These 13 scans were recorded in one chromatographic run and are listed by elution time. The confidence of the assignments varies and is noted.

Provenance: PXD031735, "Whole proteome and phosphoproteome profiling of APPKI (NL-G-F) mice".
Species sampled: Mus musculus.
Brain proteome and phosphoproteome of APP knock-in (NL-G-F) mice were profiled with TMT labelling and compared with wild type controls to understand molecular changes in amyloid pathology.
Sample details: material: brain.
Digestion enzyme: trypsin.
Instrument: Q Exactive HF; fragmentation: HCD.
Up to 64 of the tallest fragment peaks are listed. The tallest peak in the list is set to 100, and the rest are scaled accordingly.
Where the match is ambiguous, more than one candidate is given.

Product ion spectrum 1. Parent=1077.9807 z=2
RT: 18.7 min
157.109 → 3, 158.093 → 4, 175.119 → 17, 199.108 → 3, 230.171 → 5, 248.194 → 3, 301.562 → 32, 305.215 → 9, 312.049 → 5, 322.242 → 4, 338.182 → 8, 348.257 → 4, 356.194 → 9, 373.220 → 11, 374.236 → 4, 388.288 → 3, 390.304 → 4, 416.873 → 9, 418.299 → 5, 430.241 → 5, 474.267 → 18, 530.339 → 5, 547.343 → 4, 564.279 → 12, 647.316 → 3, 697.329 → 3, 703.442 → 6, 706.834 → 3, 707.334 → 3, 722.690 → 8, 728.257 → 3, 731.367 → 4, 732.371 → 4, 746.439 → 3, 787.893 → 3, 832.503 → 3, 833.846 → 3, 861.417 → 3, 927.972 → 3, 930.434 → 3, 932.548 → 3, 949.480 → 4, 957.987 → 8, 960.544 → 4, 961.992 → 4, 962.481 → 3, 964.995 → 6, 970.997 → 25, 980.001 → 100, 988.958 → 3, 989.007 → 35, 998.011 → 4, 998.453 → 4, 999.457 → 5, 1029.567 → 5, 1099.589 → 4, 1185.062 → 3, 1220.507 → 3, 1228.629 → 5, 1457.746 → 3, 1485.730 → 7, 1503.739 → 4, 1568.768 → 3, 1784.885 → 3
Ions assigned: y1 +R 175.12 | y3 +PT 373.22 | y4 +T 474.27 | y6 +QE 731.37 | b1 +(tmtpro)-I 418.30 | b2 +E 547.34 | b3 +R 703.44 | b5 +QE 960.54 | y1-H2O 157.11 | y1-NH3 158.09 | y3-NH3 356.19 | b6-H3PO4 1029.57 | a1 390.30 | a5 932.55 | whole tag 305.22 | y6 M+1 732.37
Match: (tmtpro)-IERQES(ph)S(ph)EQETPTR at M+1
Chance of being right: 98%

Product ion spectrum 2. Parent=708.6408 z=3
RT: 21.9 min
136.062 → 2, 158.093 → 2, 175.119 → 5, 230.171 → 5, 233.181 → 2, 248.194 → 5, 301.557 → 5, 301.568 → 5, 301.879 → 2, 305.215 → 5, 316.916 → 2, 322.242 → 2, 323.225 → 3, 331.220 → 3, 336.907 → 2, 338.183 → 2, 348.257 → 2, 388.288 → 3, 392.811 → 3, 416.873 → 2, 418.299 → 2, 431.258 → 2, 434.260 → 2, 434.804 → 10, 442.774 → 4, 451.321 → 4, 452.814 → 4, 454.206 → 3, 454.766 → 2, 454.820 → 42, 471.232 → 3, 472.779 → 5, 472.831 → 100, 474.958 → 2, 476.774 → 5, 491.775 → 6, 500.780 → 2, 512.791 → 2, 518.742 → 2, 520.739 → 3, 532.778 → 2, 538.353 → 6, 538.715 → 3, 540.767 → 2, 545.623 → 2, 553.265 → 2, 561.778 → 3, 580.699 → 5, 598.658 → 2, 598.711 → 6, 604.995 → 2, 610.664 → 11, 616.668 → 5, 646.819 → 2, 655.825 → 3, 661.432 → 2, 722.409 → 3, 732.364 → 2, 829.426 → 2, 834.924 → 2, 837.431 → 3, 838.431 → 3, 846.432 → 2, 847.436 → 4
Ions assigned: y1 +K(tmtpro) 451.32 | y2 +S 538.35 | b1 +(tmtpro)-L 418.30 | b3 +SR 661.43 | b3^2 331.22 | b6^2 +HS(ph)D 540.77 | b5-H3PO4^2 434.26 | b6-H3PO4^2 491.78 | whole tag 305.22
Match: (tmtpro)-LSRHS(ph)DS(ph)GS(ph)DSK(tmtpro)
Chance of being right: 75%

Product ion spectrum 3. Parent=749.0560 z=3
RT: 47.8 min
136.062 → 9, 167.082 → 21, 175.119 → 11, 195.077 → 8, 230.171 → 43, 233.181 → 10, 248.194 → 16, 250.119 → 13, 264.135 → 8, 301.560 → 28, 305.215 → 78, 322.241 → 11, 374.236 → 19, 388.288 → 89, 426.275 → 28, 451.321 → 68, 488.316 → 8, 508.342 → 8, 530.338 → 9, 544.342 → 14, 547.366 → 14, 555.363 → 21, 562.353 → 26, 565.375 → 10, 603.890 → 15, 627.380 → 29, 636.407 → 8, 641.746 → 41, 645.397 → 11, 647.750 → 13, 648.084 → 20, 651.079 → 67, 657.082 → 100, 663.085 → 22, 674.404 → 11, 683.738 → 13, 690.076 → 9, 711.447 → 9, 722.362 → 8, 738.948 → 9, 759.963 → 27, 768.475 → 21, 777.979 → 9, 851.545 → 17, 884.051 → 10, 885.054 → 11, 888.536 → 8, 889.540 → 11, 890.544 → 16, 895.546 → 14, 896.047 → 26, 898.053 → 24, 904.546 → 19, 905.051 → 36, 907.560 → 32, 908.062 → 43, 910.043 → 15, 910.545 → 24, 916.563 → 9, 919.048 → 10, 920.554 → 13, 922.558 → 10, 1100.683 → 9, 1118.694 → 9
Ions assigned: none
Match: not identified

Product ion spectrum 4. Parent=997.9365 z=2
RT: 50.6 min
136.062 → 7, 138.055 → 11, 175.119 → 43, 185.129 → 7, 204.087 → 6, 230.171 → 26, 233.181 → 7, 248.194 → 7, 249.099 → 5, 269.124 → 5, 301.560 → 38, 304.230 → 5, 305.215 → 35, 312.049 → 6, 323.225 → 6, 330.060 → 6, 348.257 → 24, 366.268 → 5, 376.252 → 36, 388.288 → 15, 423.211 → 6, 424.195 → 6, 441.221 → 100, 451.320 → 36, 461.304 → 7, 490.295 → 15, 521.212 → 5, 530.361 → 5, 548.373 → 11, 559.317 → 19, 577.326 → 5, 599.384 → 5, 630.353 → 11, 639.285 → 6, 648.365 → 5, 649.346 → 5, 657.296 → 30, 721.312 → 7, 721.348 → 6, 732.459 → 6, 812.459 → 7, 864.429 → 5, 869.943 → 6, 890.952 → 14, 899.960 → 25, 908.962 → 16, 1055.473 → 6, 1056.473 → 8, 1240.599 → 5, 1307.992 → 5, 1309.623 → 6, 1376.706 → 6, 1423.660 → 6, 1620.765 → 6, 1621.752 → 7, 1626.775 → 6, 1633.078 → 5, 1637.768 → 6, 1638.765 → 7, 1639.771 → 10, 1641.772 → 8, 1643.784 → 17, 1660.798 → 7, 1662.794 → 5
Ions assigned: y1 +R 175.12 | y3 +HE 441.22 | y5 +TD 657.30 | b1 +(tmtpro)-A 376.25 | b2 +N 490.30 | b3 +S 577.33 | b4 +A 648.37 | y3-H2O 423.21 | y3-NH3 424.20 | y5-H2O 639.29 | b3-H2O 559.32 | b4-H2O 630.35 | a1 348.26 | whole tag 305.22
Match: (tmtpro)-ANSALS(ph)LT(ph)DTDHER at M+1
Chance of being right: 30%
Alternatives: (tmtpro)-ANS(ph)ALS(ph)LTDTDHER at M+1 (prob. 30%); (tmtpro)-ANS(ph)ALSLT(ph)DTDHER at M+1 (prob. 10%); (tmtpro)-ANS(ph)ALSLTDT(ph)DHER at M+1 (prob. 5%)
Same sequence; the site is what is uncertain.

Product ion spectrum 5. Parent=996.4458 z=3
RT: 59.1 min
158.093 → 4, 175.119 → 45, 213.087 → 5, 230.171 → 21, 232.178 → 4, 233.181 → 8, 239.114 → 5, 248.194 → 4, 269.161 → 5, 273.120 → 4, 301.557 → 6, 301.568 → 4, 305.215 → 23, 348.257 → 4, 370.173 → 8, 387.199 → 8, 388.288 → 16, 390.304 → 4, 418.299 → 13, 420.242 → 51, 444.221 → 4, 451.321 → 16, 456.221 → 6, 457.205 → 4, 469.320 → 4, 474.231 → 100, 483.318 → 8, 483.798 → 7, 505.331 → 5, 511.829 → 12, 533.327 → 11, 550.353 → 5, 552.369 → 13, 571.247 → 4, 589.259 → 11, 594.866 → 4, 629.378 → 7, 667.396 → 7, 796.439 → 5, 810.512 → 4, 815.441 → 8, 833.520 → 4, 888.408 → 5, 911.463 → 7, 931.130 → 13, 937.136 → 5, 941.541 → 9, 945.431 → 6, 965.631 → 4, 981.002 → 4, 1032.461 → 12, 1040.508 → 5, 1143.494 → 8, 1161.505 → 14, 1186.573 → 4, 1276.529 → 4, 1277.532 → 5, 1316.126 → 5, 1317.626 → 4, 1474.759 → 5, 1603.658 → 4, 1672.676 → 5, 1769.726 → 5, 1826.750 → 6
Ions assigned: y1 +R 175.12 | y3 +PD 387.20 | y4 +S 474.23 | y5 +D 589.26 | y8 +GLE 888.41 | y9 +G 945.43 | y10 +S 1032.46 | y11 +E 1161.51 | y12 +D 1276.53 | b1 +(tmtpro)-D 420.24 | b2 +L 533.33 | b3 +K(tmtpro) 965.63 | b3^2 483.32 | b4^2 +G 511.83 | y1-NH3 158.09 | y2-NH3 273.12 | y3-NH3 370.17 | y4-H2O 456.22 | y4-NH3 457.21 | y5-H2O 571.25 | y11-H2O 1143.49 | b6-H3PO4^2 594.87 | a2 505.33 | int(PD) 213.09 | whole tag 305.22 | y12 M+1 1277.53
Match: (tmtpro)-DLK(tmtpro)GPS(ph)S(ph)QEDESGGLEDSPDR at M+1
Chance of being right: 95%

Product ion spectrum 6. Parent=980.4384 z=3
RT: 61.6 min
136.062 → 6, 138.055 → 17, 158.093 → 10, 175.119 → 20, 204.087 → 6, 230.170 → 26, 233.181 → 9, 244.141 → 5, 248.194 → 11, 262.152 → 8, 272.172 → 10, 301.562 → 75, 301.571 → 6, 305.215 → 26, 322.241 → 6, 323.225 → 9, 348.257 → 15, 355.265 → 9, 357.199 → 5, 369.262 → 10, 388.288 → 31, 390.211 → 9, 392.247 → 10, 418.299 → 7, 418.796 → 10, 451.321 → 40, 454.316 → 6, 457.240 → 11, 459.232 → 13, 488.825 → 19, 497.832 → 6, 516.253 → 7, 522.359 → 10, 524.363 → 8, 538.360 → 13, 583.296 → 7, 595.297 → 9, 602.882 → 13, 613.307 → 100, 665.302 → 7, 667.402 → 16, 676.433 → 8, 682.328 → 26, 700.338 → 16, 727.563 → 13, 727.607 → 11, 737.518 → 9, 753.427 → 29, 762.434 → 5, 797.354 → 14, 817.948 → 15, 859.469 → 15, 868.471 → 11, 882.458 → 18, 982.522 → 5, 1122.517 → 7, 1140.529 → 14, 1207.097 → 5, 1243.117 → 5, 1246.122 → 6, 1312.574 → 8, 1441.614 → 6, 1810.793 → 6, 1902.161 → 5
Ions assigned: y1 +R 175.12 | y2 +S 262.15 | y3 +Q 390.21 | b1 +(tmtpro)-K(tmtpro) 737.52 | b1^2 369.26 | b2^2 +V 418.80 | b3^2 +A 454.32 | y1-NH3 158.09 | y2-H2O 244.14 | y4-H3PO4 459.23 | y5-H3PO4 516.25 | y6-H3PO4 613.31 | b4-H3PO4^2 488.83 | b5-H3PO4^2 538.36 | b6-H3PO4^2 602.88 | b7-H3PO4^2 667.40 | b9-H3PO4^2 753.43 | b10-H3PO4^2 817.95 | b11-H3PO4^2 868.47 | b13-H3PO4^2 982.52 | whole tag 305.22
Match: (tmtpro)-K(tmtpro)VAS(ph)VEEGDETLDS(ph)PGS(ph)QSR
Chance of being right: 70%
Alternatives: (tmtpro)-K(tmtpro)VAS(ph)VEEGDET(ph)LDSPGS(ph)QSR (prob. 20%); (tmtpro)-K(tmtpro)VAS(ph)VEEGDETLDS(ph)PGSQS(ph)R (prob. 5%)
Same sequence; the site is what is uncertain.

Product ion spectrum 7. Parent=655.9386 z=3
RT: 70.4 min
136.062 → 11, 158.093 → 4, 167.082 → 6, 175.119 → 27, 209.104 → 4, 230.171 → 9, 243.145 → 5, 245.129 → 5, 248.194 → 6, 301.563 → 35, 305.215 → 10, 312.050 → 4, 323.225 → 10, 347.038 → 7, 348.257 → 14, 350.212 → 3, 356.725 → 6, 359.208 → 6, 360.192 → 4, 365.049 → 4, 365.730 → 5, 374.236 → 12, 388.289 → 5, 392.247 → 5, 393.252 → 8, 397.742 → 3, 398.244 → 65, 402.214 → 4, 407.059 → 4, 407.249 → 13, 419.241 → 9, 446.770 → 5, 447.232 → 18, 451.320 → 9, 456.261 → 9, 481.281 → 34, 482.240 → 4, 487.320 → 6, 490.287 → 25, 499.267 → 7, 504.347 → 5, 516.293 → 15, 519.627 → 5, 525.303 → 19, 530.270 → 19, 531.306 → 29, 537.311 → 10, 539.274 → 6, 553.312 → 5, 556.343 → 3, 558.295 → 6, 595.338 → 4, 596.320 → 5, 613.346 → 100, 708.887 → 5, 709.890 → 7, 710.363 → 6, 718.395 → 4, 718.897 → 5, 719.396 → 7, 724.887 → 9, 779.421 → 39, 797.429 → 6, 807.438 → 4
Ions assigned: y1 +R 175.12 | y3 +PF 419.24 | y4 +P 516.29 | y5 +P 613.35 | y1-NH3 158.09 | y3-NH3 402.21 | y4-NH3 499.27 | y5-NH3 596.32 | y7-H3PO4 779.42 | b2-H3PO4 487.32 | whole tag 305.22
Match: (tmtpro)-S(ph)LS(ph)RT(ph)PS(ph)PPPFR
Chance of being right: 85%

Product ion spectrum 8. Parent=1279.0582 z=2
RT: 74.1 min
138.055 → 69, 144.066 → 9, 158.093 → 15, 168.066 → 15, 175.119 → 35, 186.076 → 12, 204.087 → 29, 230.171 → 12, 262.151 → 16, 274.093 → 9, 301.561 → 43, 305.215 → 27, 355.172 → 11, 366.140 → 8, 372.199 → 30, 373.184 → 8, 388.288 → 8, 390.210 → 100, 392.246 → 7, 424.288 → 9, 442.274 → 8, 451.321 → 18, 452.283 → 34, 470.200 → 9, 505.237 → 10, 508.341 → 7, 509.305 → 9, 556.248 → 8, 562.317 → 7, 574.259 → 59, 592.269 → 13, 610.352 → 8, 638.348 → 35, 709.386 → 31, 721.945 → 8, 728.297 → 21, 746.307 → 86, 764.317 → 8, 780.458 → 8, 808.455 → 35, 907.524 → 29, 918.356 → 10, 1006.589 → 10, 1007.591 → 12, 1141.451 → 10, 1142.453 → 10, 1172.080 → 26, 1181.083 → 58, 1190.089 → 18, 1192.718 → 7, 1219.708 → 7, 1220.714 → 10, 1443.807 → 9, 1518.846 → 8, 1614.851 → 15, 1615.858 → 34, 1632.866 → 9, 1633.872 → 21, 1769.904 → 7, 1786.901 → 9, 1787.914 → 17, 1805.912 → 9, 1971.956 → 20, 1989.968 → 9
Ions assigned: y1 +R 175.12 | y2 +S 262.15 | y3 +Q 390.21 | y4 +D 505.24 | b1 +(tmtpro)-F 452.28 | b2 +G 509.31 | b3 +E 638.35 | b4 +A 709.39 | b5 +V 808.46 | b6 +V 907.52 | b7 +V 1006.59 | b9 +GR 1219.71 | y1-NH3 158.09 | y3-H2O 372.20 | y3-NH3 373.18 | y5-H3PO4 574.26 | y7-H3PO4 746.31 | y9-H3PO4 918.36 | b14-H3PO4 1614.85 | b16-H3PO4 1786.90 | a1 424.29 | a3 610.35 | a5 780.46 | whole tag 305.22 | b7 M+1 1007.59 | b9 M+1 1220.71 | b14-H3PO4 M+1 1615.86 | b16-H3PO4 M+1 1787.91
Match: (tmtpro)-FGEAVVVGRPGS(ph)GDGDS(ph)DQSR at M+1
Chance of being right: 98%

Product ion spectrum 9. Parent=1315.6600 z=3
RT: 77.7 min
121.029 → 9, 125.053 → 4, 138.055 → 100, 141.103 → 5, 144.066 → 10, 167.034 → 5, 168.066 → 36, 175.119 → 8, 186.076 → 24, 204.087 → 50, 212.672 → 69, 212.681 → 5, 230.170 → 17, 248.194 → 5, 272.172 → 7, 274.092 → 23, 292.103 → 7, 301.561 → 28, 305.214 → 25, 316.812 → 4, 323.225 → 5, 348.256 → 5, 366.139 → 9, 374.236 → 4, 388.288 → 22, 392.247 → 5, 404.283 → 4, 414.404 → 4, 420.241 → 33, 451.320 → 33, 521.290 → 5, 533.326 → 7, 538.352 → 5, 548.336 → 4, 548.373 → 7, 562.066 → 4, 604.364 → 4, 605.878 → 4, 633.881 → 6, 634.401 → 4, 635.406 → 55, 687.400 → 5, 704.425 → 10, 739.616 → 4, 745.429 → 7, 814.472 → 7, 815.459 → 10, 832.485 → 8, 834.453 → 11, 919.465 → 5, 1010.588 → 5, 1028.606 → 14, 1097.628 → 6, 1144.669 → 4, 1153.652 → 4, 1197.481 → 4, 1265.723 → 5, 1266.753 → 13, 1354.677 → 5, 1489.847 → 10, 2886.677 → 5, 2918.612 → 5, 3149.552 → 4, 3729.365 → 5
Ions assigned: y1 +K(tmtpro) 451.32 | y2 +S 538.35 | y3 +P 635.41 | b1 +(tmtpro)-D 420.24 | b2 +I 533.33 | b3 +A 604.36 | b5 +TE 834.45 | b6 +K(tmtpro) 1266.75 | b6^2 633.88 | y4-H3PO4 704.43 | y5-H3PO4 832.49 | y7-H3PO4 1028.61 | b4-H2O 687.40 | b9-H3PO4 1489.85 | b9-H3PO4^2 745.43 | a1 392.25 | whole tag 305.21
Match: (tmtpro)-DIATEK(tmtpro)PGS(ph)PVK(tmtpro)ST(ph)PAS(ph)PVQS(ph)PSK(tmtpro)
Chance of being right: 55%
Alternatives: (tmtpro)-DIATEK(tmtpro)PGS(ph)PVK(tmtpro)S(ph)TPAS(ph)PVQS(ph)PSK(tmtpro) (prob. 25%); (tmtpro)-DIATEK(tmtpro)PGS(ph)PVK(tmtpro)S(ph)T(ph)PASPVQS(ph)PSK(tmtpro) (prob. 15%)
Same sequence; the site is what is uncertain.

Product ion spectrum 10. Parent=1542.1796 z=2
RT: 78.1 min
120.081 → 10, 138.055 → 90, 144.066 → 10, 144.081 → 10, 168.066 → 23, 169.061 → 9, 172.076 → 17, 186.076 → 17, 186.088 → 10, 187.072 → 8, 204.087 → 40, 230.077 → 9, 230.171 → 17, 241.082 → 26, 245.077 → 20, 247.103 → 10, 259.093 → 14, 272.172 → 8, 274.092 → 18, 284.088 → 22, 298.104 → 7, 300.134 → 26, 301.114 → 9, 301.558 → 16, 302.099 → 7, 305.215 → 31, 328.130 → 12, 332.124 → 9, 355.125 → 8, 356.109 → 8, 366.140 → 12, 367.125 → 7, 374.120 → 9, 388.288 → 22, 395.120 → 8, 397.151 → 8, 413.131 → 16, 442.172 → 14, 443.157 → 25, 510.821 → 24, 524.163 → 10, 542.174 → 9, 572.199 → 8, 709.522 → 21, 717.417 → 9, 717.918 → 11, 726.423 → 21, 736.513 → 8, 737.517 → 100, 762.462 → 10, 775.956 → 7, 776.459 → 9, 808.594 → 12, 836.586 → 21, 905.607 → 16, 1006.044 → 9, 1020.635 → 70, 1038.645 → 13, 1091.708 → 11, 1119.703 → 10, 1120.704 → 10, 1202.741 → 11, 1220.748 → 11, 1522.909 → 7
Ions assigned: y2 +NN 247.10 | b1 +(tmtpro)-K(tmtpro) 737.52 | b2 +V 836.59 | y2-NH3 230.08 | y3-NH3 301.11 | b3-H3PO4 905.61 | b4-H3PO4 1020.64 | b5-H3PO4 1119.70 | b6-H3PO4 1220.75 | a1 709.52 | a2 808.59 | int(EGD-H2O) 284.09 | int(EGD) 302.10 | int(DEE-H2O) 356.11 | int(DEE) 374.12 | imm F 120.08 | whole tag 305.22 | b5-H3PO4 M+1 1120.70
Match: (tmtpro)-K(tmtpro)VS(ph)DVTSSGVQS(ph)FDEEEGDANN at M+1
Chance of being right: 75%
Alternatives: (tmtpro)-K(tmtpro)VSDVT(ph)SSGVQS(ph)FDEEEGDANN at M+1 (prob. 5%)
Same sequence; the site is what is uncertain.

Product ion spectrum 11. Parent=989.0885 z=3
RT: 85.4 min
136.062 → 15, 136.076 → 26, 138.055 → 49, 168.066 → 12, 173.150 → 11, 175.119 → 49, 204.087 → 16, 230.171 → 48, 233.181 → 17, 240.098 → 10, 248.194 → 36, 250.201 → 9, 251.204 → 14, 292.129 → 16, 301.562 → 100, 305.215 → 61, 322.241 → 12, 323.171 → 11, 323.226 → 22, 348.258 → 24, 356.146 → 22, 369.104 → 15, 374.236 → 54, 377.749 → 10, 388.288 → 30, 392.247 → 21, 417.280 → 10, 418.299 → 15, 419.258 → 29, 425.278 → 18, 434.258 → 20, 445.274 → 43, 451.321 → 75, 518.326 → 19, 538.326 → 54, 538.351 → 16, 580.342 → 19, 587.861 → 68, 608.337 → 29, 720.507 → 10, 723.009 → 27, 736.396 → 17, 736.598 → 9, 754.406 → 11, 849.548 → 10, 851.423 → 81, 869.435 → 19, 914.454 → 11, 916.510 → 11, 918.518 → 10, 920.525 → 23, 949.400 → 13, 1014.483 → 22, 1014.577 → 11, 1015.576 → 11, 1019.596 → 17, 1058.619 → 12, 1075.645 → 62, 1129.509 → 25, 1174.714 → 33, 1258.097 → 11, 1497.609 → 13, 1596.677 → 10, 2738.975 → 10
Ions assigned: y1 +R 175.12 | y3 +LK(tmtpro) 720.51 | y4 +E 849.55 | y4^2 425.28 | y6 +PE 1075.65 | y6^2 538.33 | y7 +V 1174.71 | y7^2 587.86 | b5 949.40 | y6-NH3 1058.62 | b2-H3PO4 445.27 | b3-H3PO4 608.34 | b4-H3PO4 736.40 | b5-H3PO4 851.42 | b6-H3PO4 1014.48 | b7-H3PO4 1129.51 | int(PEE) 356.15 | imm Y 136.08 | whole tag 305.22
Match: (tmtpro)-S(ph)AYQDYDS(ph)DS(ph)DVPEELK(tmtpro)R
Chance of being right: 85%

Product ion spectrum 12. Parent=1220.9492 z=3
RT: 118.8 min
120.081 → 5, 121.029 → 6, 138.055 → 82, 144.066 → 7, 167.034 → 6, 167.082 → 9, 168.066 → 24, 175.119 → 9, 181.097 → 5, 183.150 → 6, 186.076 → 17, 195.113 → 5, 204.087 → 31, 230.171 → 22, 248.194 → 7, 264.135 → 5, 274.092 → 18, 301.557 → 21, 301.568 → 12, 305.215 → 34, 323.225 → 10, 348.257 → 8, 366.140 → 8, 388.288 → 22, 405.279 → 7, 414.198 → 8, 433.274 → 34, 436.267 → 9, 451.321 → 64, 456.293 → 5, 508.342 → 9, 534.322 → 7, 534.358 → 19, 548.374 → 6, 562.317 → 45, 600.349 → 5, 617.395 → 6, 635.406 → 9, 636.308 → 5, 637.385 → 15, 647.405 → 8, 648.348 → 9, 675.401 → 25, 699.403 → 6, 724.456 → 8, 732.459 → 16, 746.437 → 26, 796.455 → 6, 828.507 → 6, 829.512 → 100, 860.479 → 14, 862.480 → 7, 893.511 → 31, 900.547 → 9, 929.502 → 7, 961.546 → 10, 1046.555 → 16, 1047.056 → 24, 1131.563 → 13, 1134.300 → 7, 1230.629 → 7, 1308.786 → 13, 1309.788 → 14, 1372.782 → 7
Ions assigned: y1 +K(tmtpro) 451.32 | y3 +TM(ox) 699.40 | y4 +P 796.46 | y5 +P 893.51 | y10 1372.78 | b1 +(tmtpro)-Q 433.27 | b2 +E 562.32 | b3 +L 675.40 | b4 +A 746.44 | b5 +N 860.48 | y2-CH4SO 534.36 | y3-CH4SO 635.41 | y4-CH4SO 732.46 | y5-CH4SO 829.51 | y6-CH4SO 900.55 | y10-CH4SO 1308.79 | b6-H3PO4 929.50 | b8-H3PO4 1131.56 | b9-H3PO4 1230.63 | a1 405.28 | a2 534.32 | a3 647.41 | whole tag 305.22 | y10-CH4SO M+1 1309.79
Match: (tmtpro)-QELANS(ph)SDVTLPDRPLS(ph)PPLTAPPTM(ox)K(tmtpro) at M+1
Chance of being right: 40%
Alternatives: (tmtpro)-QELANSS(ph)DVTLPDRPLS(ph)PPLTAPPTM(ox)K(tmtpro) at M+1 (prob. 30%); (tmtpro)-QELANS(ph)SDVT(ph)LPDRPLSPPLTAPPTM(ox)K(tmtpro) at M+1 (prob. 15%); (tmtpro)-QELANSS(ph)DVT(ph)LPDRPLSPPLTAPPTM(ox)K(tmtpro) at M+1 (prob. 10%)
Same sequence; the site is what is uncertain.

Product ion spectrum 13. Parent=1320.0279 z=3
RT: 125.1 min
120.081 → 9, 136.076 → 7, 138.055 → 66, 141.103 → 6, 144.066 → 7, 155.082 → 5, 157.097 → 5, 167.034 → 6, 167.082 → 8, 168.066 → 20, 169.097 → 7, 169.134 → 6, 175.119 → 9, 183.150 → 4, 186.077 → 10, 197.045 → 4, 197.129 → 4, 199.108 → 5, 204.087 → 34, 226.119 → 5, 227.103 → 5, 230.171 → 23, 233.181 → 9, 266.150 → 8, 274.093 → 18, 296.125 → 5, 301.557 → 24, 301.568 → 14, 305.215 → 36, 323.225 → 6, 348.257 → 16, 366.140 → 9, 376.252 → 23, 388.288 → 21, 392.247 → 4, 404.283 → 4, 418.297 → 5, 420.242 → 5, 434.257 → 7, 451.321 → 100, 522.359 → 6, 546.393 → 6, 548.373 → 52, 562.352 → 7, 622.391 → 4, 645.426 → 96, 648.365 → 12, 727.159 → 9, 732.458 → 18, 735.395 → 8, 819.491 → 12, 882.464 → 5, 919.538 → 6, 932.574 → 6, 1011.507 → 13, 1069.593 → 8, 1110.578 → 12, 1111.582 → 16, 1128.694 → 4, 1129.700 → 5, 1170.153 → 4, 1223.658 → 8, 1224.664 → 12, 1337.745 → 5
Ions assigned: y1 +K(tmtpro) 451.32 | y2 +P 548.37 | y3 +P 645.43 | y4 +S 732.46 | y5 +S 819.49 | y6 +L 932.57 | y8 +PV 1128.69 | b1 +(tmtpro)-A 376.25 | b4 +SGQ 648.37 | b5 +S 735.40 | b6 +F 882.46 | b7 +E 1011.51 | b8 +V 1110.58 | b9 +I 1223.66 | b12-H3PO4^2 919.54 | a1 348.26 | int(PV-CO) 169.13 | int(PV) 197.13 | int(PE-CO) 199.11 | int(PE) 227.10 | int(LK(tmtpro)) 546.39 | imm F 120.08 | whole tag 305.22 | b8 M+1 1111.58 | y8 M+1 1129.70 | b9 M+1 1224.66
Match: (tmtpro)-ASGQSFEVILK(tmtpro)S(ph)PSDLSPES(ph)PVLSSPPK(tmtpro) at M+2
Chance of being right: 50%
Alternatives: (tmtpro)-ASGQSFEVILK(tmtpro)S(ph)PSDLS(ph)PESPVLSSPPK(tmtpro) at M+2 (prob. 30%); (tmtpro)-ASGQSFEVILK(tmtpro)S(ph)PS(ph)DLSPESPVLSSPPK(tmtpro) at M+2 (prob. 10%); (tmtpro)-ASGQSFEVILK(tmtpro)SPSDLS(ph)PES(ph)PVLSSPPK(tmtpro) at M+2 (prob. 5%)
Same sequence; the site is what is uncertain.